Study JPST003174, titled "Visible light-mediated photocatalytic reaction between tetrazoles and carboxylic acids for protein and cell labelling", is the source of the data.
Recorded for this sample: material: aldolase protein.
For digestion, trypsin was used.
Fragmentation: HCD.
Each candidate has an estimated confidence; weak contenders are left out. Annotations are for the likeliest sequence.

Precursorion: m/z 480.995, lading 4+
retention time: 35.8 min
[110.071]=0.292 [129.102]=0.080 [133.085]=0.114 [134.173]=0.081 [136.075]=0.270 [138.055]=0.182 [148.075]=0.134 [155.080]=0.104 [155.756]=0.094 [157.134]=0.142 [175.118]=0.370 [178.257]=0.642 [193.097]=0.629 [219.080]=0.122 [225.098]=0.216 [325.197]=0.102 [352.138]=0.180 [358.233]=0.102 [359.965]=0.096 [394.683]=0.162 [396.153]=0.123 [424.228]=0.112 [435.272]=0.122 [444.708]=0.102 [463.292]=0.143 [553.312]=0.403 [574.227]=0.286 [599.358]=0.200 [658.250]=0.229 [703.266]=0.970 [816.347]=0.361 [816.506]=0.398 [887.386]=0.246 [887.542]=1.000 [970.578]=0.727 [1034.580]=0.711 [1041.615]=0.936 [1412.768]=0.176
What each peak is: y1 +R at 175.118 | y6++ at 358.233 | y7 +T at 816.506 | y8 +A at 887.542 | y9 +M[+15.9949] at 1034.580 | y10++ +A at 553.312 | b4 at 574.227 | b5 +E at 703.266 | b5++ at 352.138 | b6 +I at 816.347 | b7 +A at 887.386 | y5-NH3 at 599.358 | y8-H2O++ at 435.272 | y9-CH4SO at 970.578 | y10-CH4SO at 1041.615 | a1 at 193.097 | AM[+15.9949] internal at 219.080 | SH internal at 225.098 | HEE internal at 396.153 | Imm-H at 110.071 | Imm-Y at 136.075
Match: [+57.0215]-YSHEEIAM[+15.9949]ATVTALRR
Posterior probability: 40%
Not ruled out: YSH[+57.0215]EEIAM[+15.9949]ATVTALRR (20%); YSHE[+57.0215]EIAM[+15.9949]ATVTALRR (10%)
Localization is not certain.
Neutral mass: 1919.951 Da